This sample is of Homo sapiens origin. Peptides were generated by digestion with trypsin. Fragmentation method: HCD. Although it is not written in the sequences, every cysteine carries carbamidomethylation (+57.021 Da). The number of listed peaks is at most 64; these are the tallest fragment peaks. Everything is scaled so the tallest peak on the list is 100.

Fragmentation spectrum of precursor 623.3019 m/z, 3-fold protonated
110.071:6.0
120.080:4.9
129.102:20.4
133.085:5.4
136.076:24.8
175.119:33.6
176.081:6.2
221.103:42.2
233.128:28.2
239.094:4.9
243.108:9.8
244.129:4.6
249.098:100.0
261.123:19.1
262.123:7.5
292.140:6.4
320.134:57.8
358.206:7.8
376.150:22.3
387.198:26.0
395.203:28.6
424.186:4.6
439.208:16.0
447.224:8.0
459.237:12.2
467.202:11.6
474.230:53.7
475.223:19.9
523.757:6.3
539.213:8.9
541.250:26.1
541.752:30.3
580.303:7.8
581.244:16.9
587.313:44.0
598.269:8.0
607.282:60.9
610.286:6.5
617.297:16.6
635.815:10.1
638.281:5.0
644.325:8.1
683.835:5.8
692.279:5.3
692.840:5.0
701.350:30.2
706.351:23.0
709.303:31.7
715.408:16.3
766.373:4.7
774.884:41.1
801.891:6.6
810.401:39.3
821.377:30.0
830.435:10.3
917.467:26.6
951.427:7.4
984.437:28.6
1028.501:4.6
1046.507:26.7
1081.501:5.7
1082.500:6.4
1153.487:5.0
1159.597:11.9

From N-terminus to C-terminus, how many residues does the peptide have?
16 amino acid residues.

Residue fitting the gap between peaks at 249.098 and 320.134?
The interval measures 71.036 and matches alanine (A), residue mass 71.037.

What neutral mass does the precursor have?
(m/z − 1.00728) × 3 = 1866.884 Da.

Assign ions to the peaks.
immonium H (110.071), immonium F (120.080), y1 (175.119), a2 (221.103), int(NQ) (243.108), int(DK) (244.129), b2 (249.098), a3 (292.140), b3 (320.134), y6++ (358.206), y3 (387.198), a4 (439.208), y8++ (459.237), b4 (467.202), y4 (474.230), y9++ (523.757), y10++ (580.303), b5 (581.244), y5 (587.313), parent-H2O+++ (617.297), y11-NH3++ (635.815), y11++ (644.325), b6-NH3 (692.279), y12-NH3++ (692.840), y12++ (701.350), b6 (709.303), y6 (715.408), y13-NH3++ (766.373), y13++ (774.884), y14-NH3++ (801.891), y14++ (810.401), y7 (830.435), y8 (917.467), b8 (951.427), y9-H2O (1028.501), y9 (1046.507), b10 (1153.487), y10 (1159.597)

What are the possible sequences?
(pyro)-QHAFNQLESDKLSPDR
Certainty: confident
Runners-up: nothing close

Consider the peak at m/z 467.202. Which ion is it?
Ion: b4. m/z: 467.202. Corresponds to the first 4 residues (QHAF), charge 1+.

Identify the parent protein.
Polypeptide N-acetylgalactosaminyltransferase 16 (GALNT16, Q8N428), residues 88 to 103.

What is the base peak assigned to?
Identity of m/z 249.098: b2 - the first 2 residues (QH), charge 1+.

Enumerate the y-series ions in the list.
y1, y3, y4, y5, y6, y7, y8, y9, y10, y11, y12, y13 and y14.